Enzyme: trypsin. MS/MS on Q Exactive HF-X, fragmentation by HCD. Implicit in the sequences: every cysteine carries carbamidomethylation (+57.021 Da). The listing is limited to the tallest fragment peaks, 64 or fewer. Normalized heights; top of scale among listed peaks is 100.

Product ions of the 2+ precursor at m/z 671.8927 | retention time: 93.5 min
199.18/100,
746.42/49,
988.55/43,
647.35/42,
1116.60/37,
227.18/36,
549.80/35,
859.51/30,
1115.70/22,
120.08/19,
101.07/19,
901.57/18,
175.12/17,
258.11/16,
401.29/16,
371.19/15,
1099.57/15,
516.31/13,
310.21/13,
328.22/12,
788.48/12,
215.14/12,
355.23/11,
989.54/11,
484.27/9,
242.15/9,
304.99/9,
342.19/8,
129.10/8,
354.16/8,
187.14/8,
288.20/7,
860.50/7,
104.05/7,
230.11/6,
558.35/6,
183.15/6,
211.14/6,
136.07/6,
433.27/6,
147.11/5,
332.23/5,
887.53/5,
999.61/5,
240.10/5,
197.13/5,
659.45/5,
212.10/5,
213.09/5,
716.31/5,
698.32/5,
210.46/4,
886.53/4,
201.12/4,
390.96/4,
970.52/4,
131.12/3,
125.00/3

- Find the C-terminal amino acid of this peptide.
  R, arginine.

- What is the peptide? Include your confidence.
    IIQELVMDILR | 99%

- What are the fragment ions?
  y1 175.12; y2 288.20; y3 401.29; y4 516.31; y5 647.35; y6 746.42; y7 859.51; y8 988.55; y9 1116.60; b2 227.18; b3 355.23; b4 484.27; y9-NH3 1099.57; y9-H2O++ 549.80; a2 199.18; internal-QE-CO 230.11; internal-QE-H2O 240.10; internal-IQ 242.15; internal-QE 258.11; internal-IQE 371.19; Imm-Q 101.07; Imm-M 104.05

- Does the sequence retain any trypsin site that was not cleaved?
  There are none.

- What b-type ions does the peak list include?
  b2, b3 and b4.

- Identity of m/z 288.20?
  For m/z 288.20, the assignment is y2: the last 2 residues (LR), charge 1+.